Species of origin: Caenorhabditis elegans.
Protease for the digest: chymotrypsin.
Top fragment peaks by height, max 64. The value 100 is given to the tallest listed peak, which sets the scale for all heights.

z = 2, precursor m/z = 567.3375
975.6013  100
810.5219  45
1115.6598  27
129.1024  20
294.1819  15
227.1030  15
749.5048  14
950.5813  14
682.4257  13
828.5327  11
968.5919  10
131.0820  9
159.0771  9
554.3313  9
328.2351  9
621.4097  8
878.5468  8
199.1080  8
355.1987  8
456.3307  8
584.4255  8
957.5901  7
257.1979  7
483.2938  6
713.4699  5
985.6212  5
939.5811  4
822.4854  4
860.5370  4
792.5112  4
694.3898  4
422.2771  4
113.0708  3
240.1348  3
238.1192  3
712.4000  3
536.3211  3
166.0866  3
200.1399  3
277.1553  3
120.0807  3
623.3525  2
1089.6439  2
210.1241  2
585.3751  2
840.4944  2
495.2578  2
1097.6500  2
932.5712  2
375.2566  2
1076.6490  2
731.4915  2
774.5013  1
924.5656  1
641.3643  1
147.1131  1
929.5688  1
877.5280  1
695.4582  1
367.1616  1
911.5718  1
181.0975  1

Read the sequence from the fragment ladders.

The precursor is at m/z 567.3375, its charge is 2+, and its neutral mass is 1132.660 Da.

With water plus a proton (19.018) as the starting point, the y ladder from the C-terminus reads:
y1 166.0866: +147.0688 = F
y2 294.1819: +128.0953 = K
y3 422.2771: +128.0952 = K
y5 621.4097: +199.1326 = possibly A + K
y6 749.5048: +128.0951 = K
y7 878.5468: +129.0420 = E
y8 975.6013: +97.0545 = P
y9 1076.6490: +101.0477 = T
Spacing between the final y ion and MH+: 57.02 = G

Start at 1.007 (a proton) and follow the b series from the N-terminus:
b2 159.0771: +158.0698 = possibly A + S, or G + T
b(n) 641.3643: +482.2872 = a gap of unknown composition
b(n) 712.4000: +71.0357 = A
b(n) 840.4944: +128.0944 = K
b(n) 968.5919: +128.0975 = K
The last b ion falls 147.07 short of MH+ minus water, which corresponds to F

Given the precursor mass, the b ion at 641.3643 and the y ion at 621.4097 break bonds that are 128.10 apart: K

Match: GTPEKKAKKF, calculated mass 1132.660 Da.

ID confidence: high
Ion assignments: y8 = 975.6013, y2 = 294.1819, internal-PE = 227.1030, y6 = 749.5048, b9-H2O = 950.5813, internal-PEKKAK = 682.4257, b9 = 968.5919, a2 = 131.0820, b2 = 159.0771, internal-PEKKA = 554.3313, internal-KKA = 328.2351, y5 = 621.4097, y7 = 878.5468, internal-TP = 199.1080, internal-PEK = 355.1987, internal-KKAK = 456.3307, y8-H2O = 957.5901, internal-KK = 257.1979, internal-PEKK = 483.2938, b8-H2O = 822.4854, y7-H2O = 860.5370, b7-H2O = 694.3898, y3 = 422.2771, b3-H2O = 238.1192, b7 = 712.4000, y1 = 166.0866, internal-KA = 200.1399, y2-NH3 = 277.1553, imm F = 120.0807, b6-H2O = 623.3525, b8 = 840.4944, b5-H2O = 495.2578, y6^2 = 375.2566, y9 = 1076.6490, b6 = 641.3643, b4-H2O = 367.1616, internal-TP-H2O = 181.0975